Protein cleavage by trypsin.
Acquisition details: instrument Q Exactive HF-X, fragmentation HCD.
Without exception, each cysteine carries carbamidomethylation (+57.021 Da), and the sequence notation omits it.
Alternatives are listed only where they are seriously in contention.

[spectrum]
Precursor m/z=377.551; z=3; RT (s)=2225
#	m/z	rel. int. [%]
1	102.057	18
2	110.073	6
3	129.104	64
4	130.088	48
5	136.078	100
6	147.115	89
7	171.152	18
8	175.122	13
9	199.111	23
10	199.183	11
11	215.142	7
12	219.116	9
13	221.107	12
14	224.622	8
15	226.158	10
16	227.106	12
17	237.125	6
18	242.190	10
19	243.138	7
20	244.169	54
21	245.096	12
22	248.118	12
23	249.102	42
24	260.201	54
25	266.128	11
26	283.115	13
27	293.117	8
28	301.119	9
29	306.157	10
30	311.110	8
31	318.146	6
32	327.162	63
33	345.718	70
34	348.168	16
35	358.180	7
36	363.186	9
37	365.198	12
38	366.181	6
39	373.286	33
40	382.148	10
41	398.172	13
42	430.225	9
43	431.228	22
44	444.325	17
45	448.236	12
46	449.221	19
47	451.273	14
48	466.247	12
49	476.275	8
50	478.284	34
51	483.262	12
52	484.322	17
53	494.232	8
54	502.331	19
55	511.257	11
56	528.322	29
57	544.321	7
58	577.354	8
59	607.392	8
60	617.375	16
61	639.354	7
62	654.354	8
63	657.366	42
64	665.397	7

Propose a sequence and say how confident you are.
{"QHVTYEILK": "99%"}

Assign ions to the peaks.
imm. E (102.057), imm. H (110.073), y1-H2O (129.104), y1-NH3 (130.088), imm. Y (136.078), y1 (147.115), int EI-CO (215.142), b4-H2O++ (224.622), y2-H2O (242.190), int EI (243.138), b2-H2O (248.118), b2-NH3 (249.102), y2 (260.201), b2 (266.128), int YE (293.117), b5-H2O++ (306.157), b3-NH3 (348.168), b3 (365.198), y3 (373.286), b4-H2O (448.236), b4-NH3 (449.221), b4 (466.247), y4-H2O (484.322), y4 (502.331), y5 (665.397)

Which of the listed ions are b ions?
b2, b3 and b4.